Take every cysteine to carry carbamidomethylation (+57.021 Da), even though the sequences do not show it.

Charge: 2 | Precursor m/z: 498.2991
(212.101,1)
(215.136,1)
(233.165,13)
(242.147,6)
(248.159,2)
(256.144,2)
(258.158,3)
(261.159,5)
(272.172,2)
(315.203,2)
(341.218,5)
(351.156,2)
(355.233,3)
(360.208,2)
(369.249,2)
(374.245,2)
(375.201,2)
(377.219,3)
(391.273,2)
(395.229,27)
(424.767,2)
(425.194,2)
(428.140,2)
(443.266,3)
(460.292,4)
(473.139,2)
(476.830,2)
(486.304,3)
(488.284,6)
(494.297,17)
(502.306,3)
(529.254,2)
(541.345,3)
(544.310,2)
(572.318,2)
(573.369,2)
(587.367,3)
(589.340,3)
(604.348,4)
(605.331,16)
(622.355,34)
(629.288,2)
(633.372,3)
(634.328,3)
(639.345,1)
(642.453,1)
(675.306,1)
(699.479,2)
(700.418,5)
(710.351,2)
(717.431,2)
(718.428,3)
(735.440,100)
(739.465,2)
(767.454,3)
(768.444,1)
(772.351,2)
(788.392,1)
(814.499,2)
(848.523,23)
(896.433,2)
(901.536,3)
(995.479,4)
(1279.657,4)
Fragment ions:
  248.16 y2 +TK
  395.23 y3 +F
  494.30 y4 +V
  622.36 y5 +Q
  735.44 y6 +L
  848.52 y7 +L
  424.77 y7++
  261.16 b2 +FL
  374.25 b3 +L
  502.31 b4 +Q
  377.22 y3-H2O
  604.35 y5-H2O
  605.33 y5-NH3
  717.43 y6-H2O
  233.17 a2
  341.22 internal LQV
  355.23 internal LLQ
  375.20 internal QVF
  488.28 internal LQVF
Top candidate: FLLQVFTK
P(correct): 0.99
Chemical formula: C50H78N10O11
Calculated mass: 994.5852 Da
Precursor error: -1.5 ppm
Explained intensity: 72%
Bonds covered: 6 of 7
Protein: 4-hydroxyphenylpyruvate dioxygenase-like protein (HPDL, Q96IR7)
Species: Homo sapiens
Precursor neutral mass: 994.584 Da
Order taken from the database: T7-K8

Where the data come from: The sample analysed here came from Homo sapiens. Recorded for this sample: strain: Caco-2; material: cells. Proteolysis was carried out with trypsin. Instrument | Q Exactive. Note that fragments of known charge are reported as if singly charged.